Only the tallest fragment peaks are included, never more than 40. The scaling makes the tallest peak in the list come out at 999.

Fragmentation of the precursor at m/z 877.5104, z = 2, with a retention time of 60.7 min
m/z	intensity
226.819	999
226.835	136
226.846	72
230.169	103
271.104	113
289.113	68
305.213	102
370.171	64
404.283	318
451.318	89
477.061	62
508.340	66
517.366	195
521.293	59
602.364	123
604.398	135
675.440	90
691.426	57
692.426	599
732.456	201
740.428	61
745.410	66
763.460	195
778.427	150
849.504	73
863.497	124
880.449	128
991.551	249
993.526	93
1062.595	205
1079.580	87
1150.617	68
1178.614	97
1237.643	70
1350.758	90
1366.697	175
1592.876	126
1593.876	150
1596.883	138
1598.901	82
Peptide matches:
1. [+304.2071]-VLSAGMQAPSGK[+304.2071], confident, 99%
Modified residues: a TMTpro tag on the N-terminus and a TMTpro tag on K12
Chemical formula: C64[13C]14H134N16[15N]4O22S
Theoretical neutral mass: 1753.0053 Da
Error: +0.5 ppm
Intensity explained: 46%
Bonds covered: 10 of 11
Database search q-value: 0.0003
Protein: Nitroreductase domain-containing protein (Bd0135, Q6MRF2)
Position in protein: 32-43
Taxon: Bdellovibrio bacteriovorus
Precursor neutral mass: 1753.006 Da
Order taken from the database: P9-S10
Matched peaks:
226.819	999	unassigned
226.835	136	unassigned
226.846	72	unassigned
230.169	103	unassigned
271.104	113	unassigned
289.113	68	unassigned
305.213	102	tag ion
370.171	64	unassigned
404.283	318	b1
451.318	89	y1
477.061	62	unassigned
508.340	66	y2
517.366	195	b2
521.293	59	unassigned
602.364	123	unassigned
604.398	135	b3
675.440	90	b4
691.426	57	unassigned
692.426	599	y4
732.456	201	b5
740.428	61	unassigned
745.410	66	unassigned
763.460	195	y5
778.427	150	unassigned
849.504	73	unassigned
863.497	124	b6
880.449	128	unassigned
991.551	249	b7
993.526	93	unassigned
1062.595	205	b8
1079.580	87	y8
1150.617	68	y9
1178.614	97	unassigned
1237.643	70	y10
1350.758	90	unassigned
1366.697	175	unassigned
1592.876	126	unassigned
1593.876	150	unassigned
1596.883	138	unassigned
1598.901	82	unassigned

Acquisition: The sample was obtained from Bdellovibrio bacteriovorus HD100. Sample conditions: strain: HD100 and K-12 MG1655; material: cell pellet; genotype: wild type; medium: Ca/HEPES buffer. Peptides were generated by digestion with trypsin. Recorded on Orbitrap Fusion Lumos.